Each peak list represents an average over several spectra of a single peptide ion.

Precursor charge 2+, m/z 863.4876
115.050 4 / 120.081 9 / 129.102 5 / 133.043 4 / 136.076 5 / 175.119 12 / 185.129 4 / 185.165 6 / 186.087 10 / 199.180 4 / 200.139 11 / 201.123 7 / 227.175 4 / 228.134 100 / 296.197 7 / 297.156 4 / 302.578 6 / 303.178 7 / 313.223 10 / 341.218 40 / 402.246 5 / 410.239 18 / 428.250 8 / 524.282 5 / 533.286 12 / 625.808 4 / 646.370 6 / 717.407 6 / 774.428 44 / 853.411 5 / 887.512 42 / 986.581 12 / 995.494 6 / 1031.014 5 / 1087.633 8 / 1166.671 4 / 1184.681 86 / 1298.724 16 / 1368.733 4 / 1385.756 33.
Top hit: (+43.01)-ALISNPTVIGAIMVQR (very strong)
Cleavages seen: 15 of 15
From protein: NADP-dependent malic enzyme (maeB, P76558)
Location: 531-546
Interpreted peaks: 115.050 = b1, 175.119 = y1, 185.129 = internal AI, 199.180 = internal LI-28, 200.139 = a2, 201.123 = internal IS, 227.175 = internal LI, 228.134 = b2, 303.178 = y2, 313.223 = a3, 341.218 = b3, 402.246 = y3, 410.239 = b4-18, 428.250 = b4, 524.282 = b5-18, 533.286 = y4, 646.370 = y5, 717.407 = y6, 774.428 = y7, 887.512 = y8, 986.581 = y9, 1087.633 = y10, 1166.671 = y11-18, 1184.681 = y11, 1298.724 = y12, 1368.733 = y13-17, 1385.756 = y13

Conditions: organism=Escherichia coli. Precursors were fragmented using HCD.